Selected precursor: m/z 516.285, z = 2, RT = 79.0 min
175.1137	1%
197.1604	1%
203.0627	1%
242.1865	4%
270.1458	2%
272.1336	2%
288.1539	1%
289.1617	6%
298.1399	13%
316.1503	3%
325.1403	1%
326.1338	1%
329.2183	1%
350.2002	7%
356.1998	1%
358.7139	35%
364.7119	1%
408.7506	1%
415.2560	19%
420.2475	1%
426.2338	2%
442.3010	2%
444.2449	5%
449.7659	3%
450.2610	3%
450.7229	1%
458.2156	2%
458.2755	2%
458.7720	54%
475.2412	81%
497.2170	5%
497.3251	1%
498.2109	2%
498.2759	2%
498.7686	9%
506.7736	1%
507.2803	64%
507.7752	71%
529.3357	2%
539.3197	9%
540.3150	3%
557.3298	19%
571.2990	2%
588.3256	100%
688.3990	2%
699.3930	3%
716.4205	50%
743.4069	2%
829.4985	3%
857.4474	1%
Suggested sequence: DSIKIWNR
ID confidence: 99%
Modified residues: none
Molecular formula: C46H74N14O13
Calculated mass: 1030.5560 Da
Intensity explained: 93%
Backbone bonds with an ion: 7 of 7
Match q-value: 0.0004
Protein's organism: Homo sapiens
Neutral mass: 1030.555 Da
Residues whose order the peaks leave open: none
Annotation: 242.1865 [internal IK]; 272.1336 [y(2)-NH3]; 288.1539 [a(3)]; 289.1617 [y(2)]; 298.1399 [b(3)-H2O]; 316.1503 [b(3)]; 329.2183 [internal SIK]; 350.2002 [y(5)-NH3^2]; 358.7139 [y(5)^2]; 415.2560 [y(6)^2]; 426.2338 [b(4)-H2O]; 442.3010 [internal SIKI]; 444.2449 [b(4)]; 449.7659 [y(7)-H2O^2]; 450.2610 [y(7)-NH3^2]; 458.2156 [y(3)-NH3]; 458.7720 [y(7)^2]; 475.2412 [y(3)]; 507.2803 [prec-H2O^2]; 507.7752 [prec-NH3^2]; 529.3357 [a(5)]; 539.3197 [b(5)-H2O]; 557.3298 [b(5)]; 571.2990 [y(4)-NH3]; 588.3256 [y(4)]; 699.3930 [y(5)-NH3]; 716.4205 [y(5)]; 743.4069 [b(6)]; 829.4985 [y(6)]; 857.4474 [b(7)]

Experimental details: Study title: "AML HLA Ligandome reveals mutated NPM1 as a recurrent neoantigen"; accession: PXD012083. The sample was prepared from Homo sapiens. Sample details: material: peripheral blood mononuclear cells; clinical group: acute myeloid leukemia; extract: HLA-bound peptides (immunoprecipitation). Enzyme: none (no digestion step). Fragmented using CID.